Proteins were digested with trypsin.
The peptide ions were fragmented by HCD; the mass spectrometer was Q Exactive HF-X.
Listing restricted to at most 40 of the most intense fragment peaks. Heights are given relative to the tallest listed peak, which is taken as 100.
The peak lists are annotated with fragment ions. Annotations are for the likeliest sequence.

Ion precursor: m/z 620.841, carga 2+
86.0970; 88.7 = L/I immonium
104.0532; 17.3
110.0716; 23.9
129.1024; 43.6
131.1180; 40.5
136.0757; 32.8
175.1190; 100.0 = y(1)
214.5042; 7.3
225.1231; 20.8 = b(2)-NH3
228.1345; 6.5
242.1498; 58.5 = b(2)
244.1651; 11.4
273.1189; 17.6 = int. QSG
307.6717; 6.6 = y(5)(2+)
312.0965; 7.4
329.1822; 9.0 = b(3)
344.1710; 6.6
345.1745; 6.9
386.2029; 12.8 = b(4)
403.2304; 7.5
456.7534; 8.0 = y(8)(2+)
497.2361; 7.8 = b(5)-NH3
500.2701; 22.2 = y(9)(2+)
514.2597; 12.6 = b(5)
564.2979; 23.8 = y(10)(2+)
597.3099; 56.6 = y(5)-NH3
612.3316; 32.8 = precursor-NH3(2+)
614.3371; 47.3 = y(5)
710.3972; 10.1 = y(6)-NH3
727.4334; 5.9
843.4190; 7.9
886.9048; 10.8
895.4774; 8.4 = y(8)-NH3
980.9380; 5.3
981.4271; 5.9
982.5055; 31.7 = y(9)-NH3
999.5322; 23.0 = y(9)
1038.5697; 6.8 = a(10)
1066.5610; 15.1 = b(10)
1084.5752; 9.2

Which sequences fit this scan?
LQSGQIPGRER
Probability correct: 0.99

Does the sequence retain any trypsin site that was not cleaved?
1, namely after R9.

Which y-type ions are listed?
y1, y5, y8, y9 and y10.

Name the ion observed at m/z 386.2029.
Ion: b(4). m/z: 386.2029. Corresponds to the first 4 residues (LQSG), charge 1+.

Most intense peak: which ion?
For m/z 175.1190, the assignment is y(1): the last residue (R), charge 1+.